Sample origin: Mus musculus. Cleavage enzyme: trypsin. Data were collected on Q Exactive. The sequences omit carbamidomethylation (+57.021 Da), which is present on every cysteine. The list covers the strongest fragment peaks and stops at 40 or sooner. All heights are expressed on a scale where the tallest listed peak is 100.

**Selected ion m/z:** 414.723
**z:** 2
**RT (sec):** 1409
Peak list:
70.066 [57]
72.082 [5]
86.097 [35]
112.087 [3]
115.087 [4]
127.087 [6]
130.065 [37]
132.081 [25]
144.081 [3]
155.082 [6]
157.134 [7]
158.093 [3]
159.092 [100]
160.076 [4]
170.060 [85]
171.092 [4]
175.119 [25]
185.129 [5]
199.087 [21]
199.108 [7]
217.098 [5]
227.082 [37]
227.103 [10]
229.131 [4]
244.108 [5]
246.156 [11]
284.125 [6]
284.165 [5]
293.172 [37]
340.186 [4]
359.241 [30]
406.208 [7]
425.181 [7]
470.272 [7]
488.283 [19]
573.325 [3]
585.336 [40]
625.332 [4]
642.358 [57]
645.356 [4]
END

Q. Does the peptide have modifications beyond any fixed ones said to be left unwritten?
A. Modifications to report: none.

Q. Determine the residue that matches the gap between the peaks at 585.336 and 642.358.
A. The spacing comes out at 57.022. That corresponds to glycine (G), residue mass 57.021.

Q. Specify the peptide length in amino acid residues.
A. The peptide is 7 residues long.

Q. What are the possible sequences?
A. WGPELAR
Probability: 99%

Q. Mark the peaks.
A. 159.092 immonium W, 642.358 y(6), 70.066 immonium P, 585.336 y(5), 293.172 y(5)^2, 86.097 immonium L/I, 359.241 y(3), 175.119 y(1), 488.283 y(4), 246.156 y(2), 227.103 int PE, 157.134 int LA-28, 406.208 parent-17^2, 199.108 int PE-28, 470.272 y(4)-18, 155.082 int GP, 284.125 int GPE, 127.087 int GP-28, 284.165 y(5)-18^2, 244.108 b(2), 185.129 int LA, 340.186 int PEL, 229.131 y(2)-17, 625.332 y(6)-17, 158.093 y(1)-17, 112.087 immonium R-17

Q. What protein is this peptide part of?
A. Lactadherin (Mfge8, P21956), residues 179 to 185 (shared; other genes: 1).

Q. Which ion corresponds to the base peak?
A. The peak at m/z 159.092 is immonium W: the immonium ion of tryptophan.

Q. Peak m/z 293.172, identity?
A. mz=293.172; ion=y(5)^2; description=the last 5 residues (PELAR), charge 2+